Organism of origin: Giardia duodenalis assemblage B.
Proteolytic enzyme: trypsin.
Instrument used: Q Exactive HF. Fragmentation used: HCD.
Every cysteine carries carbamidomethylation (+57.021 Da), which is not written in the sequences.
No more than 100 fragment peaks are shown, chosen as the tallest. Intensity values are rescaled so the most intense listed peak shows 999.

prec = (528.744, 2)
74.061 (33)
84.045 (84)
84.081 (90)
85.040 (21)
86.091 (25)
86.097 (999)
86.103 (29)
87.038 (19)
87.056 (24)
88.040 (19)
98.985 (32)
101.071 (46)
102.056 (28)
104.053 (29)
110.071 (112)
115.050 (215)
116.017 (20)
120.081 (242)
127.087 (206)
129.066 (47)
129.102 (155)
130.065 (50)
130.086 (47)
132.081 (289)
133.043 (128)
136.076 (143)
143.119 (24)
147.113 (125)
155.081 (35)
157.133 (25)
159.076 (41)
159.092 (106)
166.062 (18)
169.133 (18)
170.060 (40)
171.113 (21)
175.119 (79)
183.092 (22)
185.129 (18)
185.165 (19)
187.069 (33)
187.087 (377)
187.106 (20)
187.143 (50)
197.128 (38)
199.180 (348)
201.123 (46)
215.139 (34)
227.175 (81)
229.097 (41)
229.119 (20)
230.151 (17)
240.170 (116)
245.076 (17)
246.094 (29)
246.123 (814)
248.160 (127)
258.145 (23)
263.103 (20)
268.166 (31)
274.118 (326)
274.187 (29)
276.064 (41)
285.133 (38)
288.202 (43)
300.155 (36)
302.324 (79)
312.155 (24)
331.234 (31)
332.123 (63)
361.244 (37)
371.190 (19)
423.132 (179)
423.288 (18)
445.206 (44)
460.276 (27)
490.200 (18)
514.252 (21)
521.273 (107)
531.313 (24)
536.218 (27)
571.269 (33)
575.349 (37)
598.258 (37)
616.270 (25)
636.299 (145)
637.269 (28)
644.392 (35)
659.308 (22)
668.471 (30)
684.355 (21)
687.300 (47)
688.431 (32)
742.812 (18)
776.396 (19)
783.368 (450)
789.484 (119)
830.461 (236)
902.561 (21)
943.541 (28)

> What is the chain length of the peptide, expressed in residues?
8 amino acid residues.

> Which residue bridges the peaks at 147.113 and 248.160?
Subtraction gives 101.047, which matches the residue mass of threonine (T) (101.048).

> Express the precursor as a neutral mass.
First m/z − 1.00728, then × 2: 1055.473 Da.

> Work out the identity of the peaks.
{"74.061": "Imm-T", "84.081": "Imm-K-NH3", "86.097": "Imm-L/I", "88.040": "Imm-D", "120.081": "Imm-F", "129.102": "y(1)-H2O", "130.086": "y(1)-NH3", "133.043": "Imm-C(cam)", "147.113": "y(1)", "159.092": "Imm-W", "187.143": "int IT-CO", "197.128": "int IT-H2O", "215.139": "int IT", "230.151": "y(2)-H2O", "246.123": "a(2)", "248.160": "y(2)", "263.103": "int FD", "274.118": "b(2)", "276.064": "int DC", "361.244": "y(3)", "423.132": "int FDC", "521.273": "y(4)", "536.218": "b(4)", "636.299": "y(5)", "783.368": "y(6)"}

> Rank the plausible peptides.
#1 SWFDCITK | firm, 99%

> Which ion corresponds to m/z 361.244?
The peak at m/z 361.244 is assigned to y(3), which represents the last 3 residues (ITK), charge 1+.

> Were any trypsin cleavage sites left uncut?
No site was missed.

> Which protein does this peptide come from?
Protein 21.1 (QR46_0672, A0A132NZ59), residues 21 to 28.

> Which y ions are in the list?
y1, y2, y3, y4, y5 and y6.